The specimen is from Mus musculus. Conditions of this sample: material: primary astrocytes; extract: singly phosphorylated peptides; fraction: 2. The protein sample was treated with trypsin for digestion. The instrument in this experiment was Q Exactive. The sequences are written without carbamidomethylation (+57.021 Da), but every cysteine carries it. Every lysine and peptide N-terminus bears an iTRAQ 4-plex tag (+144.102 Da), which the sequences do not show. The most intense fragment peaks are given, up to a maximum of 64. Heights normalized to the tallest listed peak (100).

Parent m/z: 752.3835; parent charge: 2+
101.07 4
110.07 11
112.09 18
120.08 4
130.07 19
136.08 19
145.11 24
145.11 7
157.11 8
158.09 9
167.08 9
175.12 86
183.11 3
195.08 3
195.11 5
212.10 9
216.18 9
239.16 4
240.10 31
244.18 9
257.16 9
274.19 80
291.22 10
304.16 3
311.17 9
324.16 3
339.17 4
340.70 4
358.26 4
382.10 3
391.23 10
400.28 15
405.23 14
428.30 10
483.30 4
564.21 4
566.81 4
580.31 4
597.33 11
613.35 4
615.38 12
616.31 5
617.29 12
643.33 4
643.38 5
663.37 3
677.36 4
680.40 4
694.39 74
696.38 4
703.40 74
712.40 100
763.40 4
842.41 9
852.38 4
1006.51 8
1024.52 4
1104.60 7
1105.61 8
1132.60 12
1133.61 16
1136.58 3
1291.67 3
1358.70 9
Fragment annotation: 175.12 [y1], 274.19 [y2], 597.33 [y5], 694.39 [y6], 244.18 [b1], 400.28 [b2], 643.38 [b4], 157.11 [y1-H2O], 158.09 [y1-NH3], 257.16 [y2-NH3], 580.31 [y5-NH3], 677.36 [y6-NH3], 1006.51 [y9-H3PO4], 712.40 [b5-H3PO4], 405.23 [b6-H3PO4++], 1132.60 [b9-H3PO4], 566.81 [b9-H3PO4++], 216.18 [a1], 615.38 [a4], 703.40 [precursor-H3PO4++], 195.11 [PP internal], 324.16 [PPE internal], 112.09 [imm R-NH3], 145.11 [whole tag], 1133.61 [b9-H3PO4 isotope]
Best hit: VRGWS[Phospho]PPPEVR
Match probability: 99%
Modified residues: phosphorylation on S5 | Formula: C62[13C]3H103N19[15N]O19P | Bonds covered: 7 of 10 | Observed mass: 1502.752 Da